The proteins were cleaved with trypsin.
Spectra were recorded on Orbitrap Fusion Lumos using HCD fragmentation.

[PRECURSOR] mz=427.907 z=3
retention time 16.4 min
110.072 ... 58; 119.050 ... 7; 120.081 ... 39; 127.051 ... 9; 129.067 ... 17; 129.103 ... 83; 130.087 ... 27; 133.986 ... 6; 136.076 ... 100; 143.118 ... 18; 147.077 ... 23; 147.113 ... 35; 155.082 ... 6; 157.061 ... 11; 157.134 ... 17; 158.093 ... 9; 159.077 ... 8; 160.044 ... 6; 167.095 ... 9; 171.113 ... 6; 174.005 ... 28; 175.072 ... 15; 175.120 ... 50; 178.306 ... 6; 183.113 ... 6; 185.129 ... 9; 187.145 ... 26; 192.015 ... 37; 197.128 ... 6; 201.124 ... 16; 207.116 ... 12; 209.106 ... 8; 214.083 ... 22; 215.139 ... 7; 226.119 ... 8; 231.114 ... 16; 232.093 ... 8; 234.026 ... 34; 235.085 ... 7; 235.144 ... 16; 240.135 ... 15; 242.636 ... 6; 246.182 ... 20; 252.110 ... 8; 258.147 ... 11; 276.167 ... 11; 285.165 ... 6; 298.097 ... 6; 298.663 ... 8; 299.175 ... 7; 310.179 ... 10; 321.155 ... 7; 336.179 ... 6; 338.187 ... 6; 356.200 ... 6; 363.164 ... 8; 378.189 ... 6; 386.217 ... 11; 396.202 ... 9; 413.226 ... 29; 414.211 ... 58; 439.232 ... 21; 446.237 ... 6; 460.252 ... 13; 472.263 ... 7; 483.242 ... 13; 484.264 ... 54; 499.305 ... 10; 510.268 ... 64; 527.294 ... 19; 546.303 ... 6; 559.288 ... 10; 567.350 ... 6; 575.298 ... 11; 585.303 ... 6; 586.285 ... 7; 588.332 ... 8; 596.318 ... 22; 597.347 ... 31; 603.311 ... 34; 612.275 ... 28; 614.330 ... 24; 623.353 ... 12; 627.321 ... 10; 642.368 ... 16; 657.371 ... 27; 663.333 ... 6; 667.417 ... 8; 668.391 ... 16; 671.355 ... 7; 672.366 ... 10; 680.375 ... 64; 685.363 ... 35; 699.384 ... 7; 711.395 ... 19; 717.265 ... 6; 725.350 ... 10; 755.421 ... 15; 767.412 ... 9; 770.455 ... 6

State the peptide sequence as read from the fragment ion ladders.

The 3+ precursor at m/z 427.907 corresponds to a neutral mass of 1280.699 Da.

Starting from water plus a proton (19.018), the y series reads from the C-terminus:
y1 175.120: +156.102 = R
y2 276.167: +101.047 = T
y3 413.226: +137.059 = H
y4 484.264: +71.038 = A
y5 597.347: +113.083 = L/I
y6 668.391: +71.044 = A
y7 755.421: +87.030 = S
Remaining mass between the last y ion and MH+: 526.29 = a stretch of undetermined residues

Starting from a proton (1.007), the b series reads from the N-terminus:
b? 285.165: +284.158 = possibly Q + R
b? 414.211: +129.046 = E
b? 527.294: +113.083 = L/I
b? 614.330: +87.036 = S
b? 685.363: +71.033 = A

What the steps support is (284.158 Da)ELSALAHTR; they leave the rest open. Leu and Ile weigh the same, so both are written L.

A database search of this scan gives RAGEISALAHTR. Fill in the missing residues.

Gap 284.158 -> RAG (284.160)
The whole peptide comes to 1280.695 Da, against 1280.699 measured.

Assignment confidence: 0.99
Labelled peaks: b5-NH3 (510.268), b4 (414.211), H immonium (110.072), y4 (484.264), y1 (175.120), b7 (685.363), y5 (597.347), y3 (413.226), a7 (657.371), b6 (614.330), b6-H2O (596.318), b5 (527.294), y6 (668.391), y7 (755.421), y3++ (207.116), y2 (276.167), a4 (386.217), b4-H2O (396.202), y1-NH3 (158.093), b6-H2O++ (298.663), y5++ (299.175), y4++ (242.636), b3 (285.165)